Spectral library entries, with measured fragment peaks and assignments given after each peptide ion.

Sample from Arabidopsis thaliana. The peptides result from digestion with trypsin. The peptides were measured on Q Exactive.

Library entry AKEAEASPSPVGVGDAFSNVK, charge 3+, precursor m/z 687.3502
* 427.205 4% <b9-H2O²⁺>
* 447.258 12% <y4>
* 475.736 4% <b10-H2O²⁺>
* 484.736 5% <b10²⁺>
* 511.256 3% <b5-H2O>
* 520.273 4%
* 525.273 6% <b11-H2O²⁺>
* 529.274 6%
* 536.284 4%
* 553.783 4% <b12-H2O²⁺>
* 562.788 3% <b12²⁺>
* 572.291 2%
* 582.293 3% <b6-H2O>
* 594.327 13% <y5>
* 595.316 18% <y12²⁺>
* 600.303 8% <b6>
* 616.294 4%
* 626.286 2%
* 634.284 2%
* 641.337 5%
* 644.295 3%
* 647.333 6%
* 650.338 5%
* 652.308 2%
* 656.344 7%
* 659.332 3%
* 665.363 24% <y6>
* 674.280 3%
* 678.352 4% <y14-H2O²⁺>
* 691.310 4%
* 696.374 3%
* 725.363 2%
* 729.337 2%
* 741.372 2%
* 780.391 20% <y7>
* 784.384 3% <b8>
* 800.377 3%
* 819.402 4% <y8-H2O>
* 828.372 3%
* 830.386 3%
* 837.414 94% <y8>
* 843.419 3% <a9>
* 847.395 4%
* 853.409 39% <b9-H2O>
* 871.423 55% <b9>
* 882.457 2%
* 907.444 3%
* 918.442 3%
* 925.463 5%
* 936.483 21% <y9>
* 975.489 5% <y10-H2O>
* 993.503 100% <y10>
* 1037.506 4%
* 1039.549 3% <a11>
* 1049.530 3% <b11-H2O>
* 1052.556 8%
* 1067.537 17% <b11>
* 1092.573 22% <y11>
* 1106.540 3%
* 1124.563 33% <b12>
* 1189.625 19% <y12>
* 1276.658 5% <y13>
Confidence: 0.98

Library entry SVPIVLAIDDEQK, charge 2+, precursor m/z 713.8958
* 310.209 38%
* 423.298 8% <internal PIVL>
* 494.339 9% <internal PIVLA>
* 519.246 7% <y4>
* 621.349 15%
* 634.271 18% <y5>
* 747.355 29% <y6>
* 818.393 57% <y7>
* 931.475 58% <y8>
* 972.516 13%
* 1030.547 100% <y9>
* 1143.626 11% <y10>
* 1240.675 23% <y11>
Confidence: 0.99

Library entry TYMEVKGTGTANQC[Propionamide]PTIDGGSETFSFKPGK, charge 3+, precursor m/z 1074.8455
* 396.162 3% <b3>
* 429.278 6% <y4>
* 525.203 4% <b4>
* 576.355 1% <y5>
* 596.274 1% <a5>
* 606.263 1% <b5-H2O>
* 624.270 3% <b5>
* 627.295 1% <b12²⁺>
* 635.801 1%
* 663.385 3% <y6>
* 691.326 3% <b13²⁺>
* 730.417 1%
* 758.379 2%
* 764.853 1%
* 778.361 5% <b14²⁺>
* 810.450 3% <y7>
* 825.410 3% <y16-H2O²⁺>
* 834.420 17% <y16²⁺>
* 857.440 3%
* 895.354 1%
* 904.409 1%
* 910.462 6%
* 911.500 3% <y8>
* 913.932 1%
* 921.444 6% <y17²⁺>
* 932.430 3%
* 967.481 2%
* 986.482 2%
* 994.498 3%
* 1006.478 2%
* 1031.484 1%
* 1040.536 2% <y9>
* 1056.470 3%
* 1068.503 6% <b10>
* 1093.505 2%
* 1117.536 4%
* 1127.584 2% <y10>
* 1139.547 4% <b11>
* 1184.589 2% <y11>
* 1197.571 3%
* 1236.575 9% <b12-NH3>
* 1241.620 23% <y12>
* 1253.591 8% <b12>
* 1300.128 13% <y25²⁺>
* 1339.628 4% <y13-NH3>
* 1351.152 3%
* 1356.646 38% <y13>
* 1367.649 9%
* 1381.646 17% <b13>
* 1469.730 12% <y14>
* 1480.695 8%
* 1538.701 4% <b29²⁺>
* 1555.703 16% <b14>
* 1570.785 10% <y15>
* 1649.849 9% <y16-H2O>
* 1667.833 100% <y16>
* 1841.877 9% <y17>
Confidence: 0.90